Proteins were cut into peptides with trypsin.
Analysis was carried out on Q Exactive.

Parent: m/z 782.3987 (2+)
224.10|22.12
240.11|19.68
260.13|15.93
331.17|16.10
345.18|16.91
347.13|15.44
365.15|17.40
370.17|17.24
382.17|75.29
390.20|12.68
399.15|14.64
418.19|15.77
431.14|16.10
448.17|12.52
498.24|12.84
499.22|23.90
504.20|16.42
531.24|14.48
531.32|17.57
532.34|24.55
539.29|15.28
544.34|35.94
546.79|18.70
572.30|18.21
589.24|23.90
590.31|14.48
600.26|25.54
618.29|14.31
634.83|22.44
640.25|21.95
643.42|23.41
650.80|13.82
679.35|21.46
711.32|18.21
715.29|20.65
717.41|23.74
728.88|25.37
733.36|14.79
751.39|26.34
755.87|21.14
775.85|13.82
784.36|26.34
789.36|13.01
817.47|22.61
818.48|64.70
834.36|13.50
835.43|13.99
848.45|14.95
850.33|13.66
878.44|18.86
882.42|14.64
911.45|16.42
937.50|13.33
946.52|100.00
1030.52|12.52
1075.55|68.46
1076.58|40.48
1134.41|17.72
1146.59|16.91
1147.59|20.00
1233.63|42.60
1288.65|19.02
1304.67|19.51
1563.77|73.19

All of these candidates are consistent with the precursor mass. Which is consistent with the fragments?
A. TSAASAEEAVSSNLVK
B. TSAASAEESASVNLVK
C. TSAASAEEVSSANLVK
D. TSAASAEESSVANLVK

D
Matches among the b and y ions: 8 for A, 9 for B, 9 for C and 11 for D.

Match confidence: 99%
Ion assignments:
* 544.34 = y5
* 643.42 = y6
* 817.47 = y8
* 946.52 = y9
* 1075.55 = y10
* 1146.59 = y11
* 1233.63 = y12
* 1304.67 = y13
* 260.13 = b3
* 418.19 = b5
* 834.36 = b9
* 679.35 = y14-H2O++
* 600.26 = b7-H2O
* 390.20 = a5
* 1563.77 = precursor
* 345.18 = int. SSVA
* 1147.59 = y11 isotope